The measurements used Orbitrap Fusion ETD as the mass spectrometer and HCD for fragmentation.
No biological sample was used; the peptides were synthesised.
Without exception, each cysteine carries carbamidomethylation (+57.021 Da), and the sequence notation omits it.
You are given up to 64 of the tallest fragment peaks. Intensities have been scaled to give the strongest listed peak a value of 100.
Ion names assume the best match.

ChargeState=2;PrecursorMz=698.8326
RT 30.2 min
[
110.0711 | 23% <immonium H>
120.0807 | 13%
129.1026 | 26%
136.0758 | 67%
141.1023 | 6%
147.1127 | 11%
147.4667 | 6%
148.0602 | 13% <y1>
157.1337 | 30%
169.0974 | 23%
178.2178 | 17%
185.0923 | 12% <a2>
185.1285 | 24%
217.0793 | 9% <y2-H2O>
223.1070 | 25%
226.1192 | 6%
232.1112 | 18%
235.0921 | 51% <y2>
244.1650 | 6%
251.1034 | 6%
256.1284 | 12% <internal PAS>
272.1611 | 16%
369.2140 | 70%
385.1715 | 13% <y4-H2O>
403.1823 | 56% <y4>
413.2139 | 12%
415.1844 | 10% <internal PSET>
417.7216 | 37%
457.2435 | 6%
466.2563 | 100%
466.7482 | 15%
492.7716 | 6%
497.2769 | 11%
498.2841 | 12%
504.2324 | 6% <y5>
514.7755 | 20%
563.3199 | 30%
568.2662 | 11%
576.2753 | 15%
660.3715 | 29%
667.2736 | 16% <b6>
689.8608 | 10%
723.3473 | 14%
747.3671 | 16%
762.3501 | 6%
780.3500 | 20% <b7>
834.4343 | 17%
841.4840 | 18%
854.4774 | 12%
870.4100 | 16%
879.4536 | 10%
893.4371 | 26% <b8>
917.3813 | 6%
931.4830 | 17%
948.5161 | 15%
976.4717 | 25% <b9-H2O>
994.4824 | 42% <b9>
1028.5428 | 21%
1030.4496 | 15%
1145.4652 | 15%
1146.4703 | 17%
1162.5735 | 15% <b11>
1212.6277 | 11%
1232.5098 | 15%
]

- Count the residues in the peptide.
  The peptide has 13 residues.

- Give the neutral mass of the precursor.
  M = (m/z − 1.00728) × 2 = 1395.651 Da.

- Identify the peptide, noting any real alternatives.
  DPSETHILTPASE
Probability: 0.99
Competing matches: none close

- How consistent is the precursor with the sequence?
  Against the calculated m/z of 698.8332, the error is -0.8 ppm.

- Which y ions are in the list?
  y1, y2, y4 and y5.

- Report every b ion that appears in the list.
  b6, b7, b8, b9 and b11.